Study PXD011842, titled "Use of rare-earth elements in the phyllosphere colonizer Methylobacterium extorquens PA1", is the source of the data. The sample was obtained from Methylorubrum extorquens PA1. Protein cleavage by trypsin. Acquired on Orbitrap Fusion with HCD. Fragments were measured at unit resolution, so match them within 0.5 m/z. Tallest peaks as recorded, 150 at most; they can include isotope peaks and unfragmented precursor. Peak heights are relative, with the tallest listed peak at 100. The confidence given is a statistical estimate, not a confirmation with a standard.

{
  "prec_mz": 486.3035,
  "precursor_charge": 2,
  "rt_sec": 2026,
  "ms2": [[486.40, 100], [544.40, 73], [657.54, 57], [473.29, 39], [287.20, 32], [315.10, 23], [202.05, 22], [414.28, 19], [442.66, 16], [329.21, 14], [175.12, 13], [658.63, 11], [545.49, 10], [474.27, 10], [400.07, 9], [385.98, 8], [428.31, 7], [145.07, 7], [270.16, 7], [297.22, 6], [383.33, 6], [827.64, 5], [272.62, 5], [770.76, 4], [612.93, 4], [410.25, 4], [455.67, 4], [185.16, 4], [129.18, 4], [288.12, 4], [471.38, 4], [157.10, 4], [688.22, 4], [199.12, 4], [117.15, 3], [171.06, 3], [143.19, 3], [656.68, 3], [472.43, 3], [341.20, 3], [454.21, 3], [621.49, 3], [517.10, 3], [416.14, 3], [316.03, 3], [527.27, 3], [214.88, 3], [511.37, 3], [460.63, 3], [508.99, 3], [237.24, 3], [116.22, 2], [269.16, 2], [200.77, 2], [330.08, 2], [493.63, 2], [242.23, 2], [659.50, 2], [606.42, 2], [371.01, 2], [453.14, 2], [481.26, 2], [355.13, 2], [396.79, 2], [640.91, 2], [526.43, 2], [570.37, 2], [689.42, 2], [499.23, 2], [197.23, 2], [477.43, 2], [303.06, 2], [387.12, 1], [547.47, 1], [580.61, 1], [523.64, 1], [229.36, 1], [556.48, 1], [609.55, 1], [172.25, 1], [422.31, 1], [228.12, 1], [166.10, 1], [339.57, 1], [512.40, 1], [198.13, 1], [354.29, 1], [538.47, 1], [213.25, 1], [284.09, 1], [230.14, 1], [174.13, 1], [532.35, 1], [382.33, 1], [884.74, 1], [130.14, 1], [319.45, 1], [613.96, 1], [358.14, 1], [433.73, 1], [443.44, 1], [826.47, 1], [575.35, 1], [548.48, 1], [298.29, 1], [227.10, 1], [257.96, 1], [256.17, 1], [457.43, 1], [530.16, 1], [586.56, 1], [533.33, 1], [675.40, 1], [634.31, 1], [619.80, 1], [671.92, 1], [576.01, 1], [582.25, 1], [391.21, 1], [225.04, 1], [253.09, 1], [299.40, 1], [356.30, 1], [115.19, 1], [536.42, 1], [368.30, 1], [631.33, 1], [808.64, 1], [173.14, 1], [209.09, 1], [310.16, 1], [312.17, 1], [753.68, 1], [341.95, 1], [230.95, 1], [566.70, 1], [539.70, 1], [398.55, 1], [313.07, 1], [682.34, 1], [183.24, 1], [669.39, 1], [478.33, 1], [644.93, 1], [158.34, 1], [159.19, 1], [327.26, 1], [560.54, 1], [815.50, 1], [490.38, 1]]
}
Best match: SGGLLAGLKR [secure]
Modified residues: none; Molecular formula: C42H78N14O12; Precursor mass error: +0.1 ppm; From protein: Sulfate adenylyltransferase subunit 1 (cysN, A9W4X1); Location: 456-465; Precursor neutral mass: 970.592 Da; Order not fixed by the main ion series: G7-K9
Marked peaks:
175.12 y1
473.29 y4
544.40 y5
657.54 y6
329.21 y6++
385.98 y7++
827.64 y8
414.28 y8++
442.66 y9++
145.07 b2
202.05 b3
315.10 b4
428.31 b5
499.23 b6
157.10 y1-H2O
297.22 b4-H2O
410.25 b5-H2O
481.26 b6-H2O
117.15 a2
287.20 a4
474.27 y4 13C
545.49 y5 13C
658.63 y6 13C